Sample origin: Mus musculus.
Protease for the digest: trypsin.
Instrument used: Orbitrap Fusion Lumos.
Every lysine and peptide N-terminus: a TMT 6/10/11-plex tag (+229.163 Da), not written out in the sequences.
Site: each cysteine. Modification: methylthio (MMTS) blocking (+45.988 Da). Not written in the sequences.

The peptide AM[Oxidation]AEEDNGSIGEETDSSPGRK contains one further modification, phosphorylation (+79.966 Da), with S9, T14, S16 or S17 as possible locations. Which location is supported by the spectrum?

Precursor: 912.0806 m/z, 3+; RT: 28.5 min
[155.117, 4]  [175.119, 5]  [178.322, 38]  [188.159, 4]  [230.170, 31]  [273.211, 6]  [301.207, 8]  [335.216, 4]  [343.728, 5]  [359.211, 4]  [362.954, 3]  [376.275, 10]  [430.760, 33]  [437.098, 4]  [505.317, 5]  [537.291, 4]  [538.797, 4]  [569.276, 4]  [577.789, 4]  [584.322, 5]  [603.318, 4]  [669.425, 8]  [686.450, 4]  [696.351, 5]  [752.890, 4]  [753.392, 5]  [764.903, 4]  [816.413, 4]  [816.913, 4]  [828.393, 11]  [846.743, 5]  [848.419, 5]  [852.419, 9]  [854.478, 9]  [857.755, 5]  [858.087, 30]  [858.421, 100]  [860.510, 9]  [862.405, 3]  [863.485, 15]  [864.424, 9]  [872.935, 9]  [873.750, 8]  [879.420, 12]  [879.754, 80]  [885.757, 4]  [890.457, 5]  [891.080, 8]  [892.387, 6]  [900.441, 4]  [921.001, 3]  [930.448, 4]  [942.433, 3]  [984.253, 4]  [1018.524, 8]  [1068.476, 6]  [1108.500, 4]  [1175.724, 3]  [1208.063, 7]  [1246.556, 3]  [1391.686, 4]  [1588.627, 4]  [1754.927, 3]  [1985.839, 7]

Judged by y8(2+) at 538.797, y11(2+) at 696.351 and y11 at 1391.686, the fit is to S9 and not to T14. Putting the modification on S9 matches y6(2+) at 430.760, y11(2+) at 696.351 and y6 at 860.510; putting it on S16 does not. Evidence: y6(2+) at 430.760, y11(2+) at 696.351 and y6 at 860.510. Fits S9. Does not fit S17. Site: S9. Peptide: AM[Oxidation]AEEDNGS[Phospho]IGEETDSSPGRK.

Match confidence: 0.99
Matched peaks: tag ion 230.170, a1 273.211, b1 301.207, y4-17(2+) 335.216, y4(2+) 343.728, y1 376.275, y6(2+) 430.760, y8(2+) 538.797, b4-64 584.322, y9(2+) 603.318, y4-17 669.425, y4 686.450, y11(2+) 696.351, y12(2+) 752.890, y12(2+) iso1 753.392, b6-64 828.393, y6 860.510, y15-98(2+) 872.935, precursor-98(3+) 879.420, b6 892.387, y16-98(2+) 930.448, b7-64 942.433, y11 1391.686